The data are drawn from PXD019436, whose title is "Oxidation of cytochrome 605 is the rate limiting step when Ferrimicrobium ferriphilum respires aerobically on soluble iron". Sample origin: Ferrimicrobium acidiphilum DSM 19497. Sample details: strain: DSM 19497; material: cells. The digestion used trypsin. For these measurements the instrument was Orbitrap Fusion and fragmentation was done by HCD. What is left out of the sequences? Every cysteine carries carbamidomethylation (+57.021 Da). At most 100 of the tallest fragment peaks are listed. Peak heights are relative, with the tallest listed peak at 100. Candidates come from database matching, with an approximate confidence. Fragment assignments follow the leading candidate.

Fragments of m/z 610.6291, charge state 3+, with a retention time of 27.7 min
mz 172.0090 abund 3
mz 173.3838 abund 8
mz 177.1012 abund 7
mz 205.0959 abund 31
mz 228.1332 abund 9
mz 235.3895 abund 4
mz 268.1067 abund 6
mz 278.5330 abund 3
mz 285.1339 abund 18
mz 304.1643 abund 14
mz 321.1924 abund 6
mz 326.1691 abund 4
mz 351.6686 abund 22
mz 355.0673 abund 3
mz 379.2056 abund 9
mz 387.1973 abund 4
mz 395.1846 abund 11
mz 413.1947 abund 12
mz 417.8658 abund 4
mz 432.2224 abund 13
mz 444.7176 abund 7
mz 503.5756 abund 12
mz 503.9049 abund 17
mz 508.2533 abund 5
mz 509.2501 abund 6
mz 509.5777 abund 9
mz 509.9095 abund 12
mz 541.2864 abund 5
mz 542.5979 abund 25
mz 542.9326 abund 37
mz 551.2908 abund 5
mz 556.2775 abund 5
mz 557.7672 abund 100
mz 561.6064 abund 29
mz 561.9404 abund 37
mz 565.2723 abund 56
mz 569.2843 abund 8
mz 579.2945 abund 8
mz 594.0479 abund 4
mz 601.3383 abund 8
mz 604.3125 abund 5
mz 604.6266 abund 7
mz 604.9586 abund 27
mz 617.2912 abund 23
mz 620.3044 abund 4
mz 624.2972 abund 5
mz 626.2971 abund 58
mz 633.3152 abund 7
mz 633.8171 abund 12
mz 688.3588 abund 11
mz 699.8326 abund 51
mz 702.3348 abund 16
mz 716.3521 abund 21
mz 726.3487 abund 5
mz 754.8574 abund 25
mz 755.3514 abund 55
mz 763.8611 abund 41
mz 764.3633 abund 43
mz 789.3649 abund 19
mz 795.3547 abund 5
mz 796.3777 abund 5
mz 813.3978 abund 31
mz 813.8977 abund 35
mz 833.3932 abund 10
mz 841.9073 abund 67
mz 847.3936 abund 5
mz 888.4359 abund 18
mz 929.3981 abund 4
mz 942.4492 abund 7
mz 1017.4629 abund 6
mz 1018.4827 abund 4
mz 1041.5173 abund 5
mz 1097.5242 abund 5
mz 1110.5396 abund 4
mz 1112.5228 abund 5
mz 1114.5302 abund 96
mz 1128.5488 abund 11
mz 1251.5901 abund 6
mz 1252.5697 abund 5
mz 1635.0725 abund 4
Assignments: 379.21 y_3 +FGR, 508.25 y_4 +E, 565.27 y_5 +G, 702.33 y_6 +H, 351.67 y_6++, 789.36 y_7 +S, 395.18 y_7++, 888.44 y_8 +V, 444.72 y_8++, 1017.46 y_9 +E, 509.25 y_9++, 1114.53 y_10 +P, 557.77 y_10++, 1251.59 y_11 +H, 626.30 y_11++, 699.83 y_12++ +F, 763.86 y_13++ +Q, 509.58 y_13+++, 542.60 y_14+++ +V, 841.91 y_15++ +G, 561.61 y_15+++, 205.10 b_2 +FG, 304.16 b_3 +V, 432.22 b_4 +Q, 579.29 b_5 +F, 716.35 b_6 +H, 813.40 b_7 +P, 942.45 b_8 +E, 1041.52 b_9 +V, 1128.55 b_10 +S, 633.32 b_11++ +H, 726.35 b_13++ +GE, 617.29 y_11-H2O++, 754.86 y_13-H2O++, 755.35 y_13-NH3++, 833.39 y_15-NH3++, 796.38 b_7-NH3, 1110.54 b_10-H2O, 624.30 b_11-H2O++, 177.10 a_2, 688.36 a_6, 604.63 precursor-H2O+++, 604.96 precursor-NH3+++, 228.13 VQ internal, 285.13 FH internal, 326.17 PEV internal, 413.19 QFH internal, 509.91 y_13+++ isotope, 542.93 y_14+++ isotope, 561.94 y_15+++ isotope, 764.36 y_13++ isotope
Proposed peptide: FGVQFHPEVSHGEFGR (confident, 99%)
Mass error: +0.5 ppm
Share of listed intensity explained: 85%
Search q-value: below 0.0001
Protein match: GMP synthase [glutamine-hydrolyzing] (guaA, A0A0D8FXT2)
Location: 168-183
Species: Ferrimicrobium acidiphilum
Neutral mass: 1828.865 Da